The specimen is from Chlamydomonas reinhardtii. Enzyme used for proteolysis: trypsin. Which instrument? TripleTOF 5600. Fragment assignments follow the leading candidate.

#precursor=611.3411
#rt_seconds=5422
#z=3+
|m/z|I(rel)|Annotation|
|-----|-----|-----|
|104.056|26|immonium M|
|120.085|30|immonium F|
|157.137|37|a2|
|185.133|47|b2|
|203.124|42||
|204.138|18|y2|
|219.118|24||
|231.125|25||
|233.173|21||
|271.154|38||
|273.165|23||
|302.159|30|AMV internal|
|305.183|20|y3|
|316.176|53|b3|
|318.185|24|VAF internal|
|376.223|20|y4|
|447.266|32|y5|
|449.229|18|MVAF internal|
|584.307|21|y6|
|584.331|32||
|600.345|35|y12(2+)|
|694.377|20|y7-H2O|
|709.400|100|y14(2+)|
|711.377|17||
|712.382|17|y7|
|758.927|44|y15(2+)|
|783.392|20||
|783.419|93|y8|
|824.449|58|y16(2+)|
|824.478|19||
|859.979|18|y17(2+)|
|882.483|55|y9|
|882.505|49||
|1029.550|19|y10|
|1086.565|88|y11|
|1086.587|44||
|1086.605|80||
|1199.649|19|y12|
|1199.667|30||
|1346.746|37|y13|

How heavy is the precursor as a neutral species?
First m/z − 1.00728, then × 3: 1831.001 Da.

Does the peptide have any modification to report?
No.

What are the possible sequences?
LAMVAFLGFVAQHAATGK (confidence 99%)

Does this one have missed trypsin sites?
None.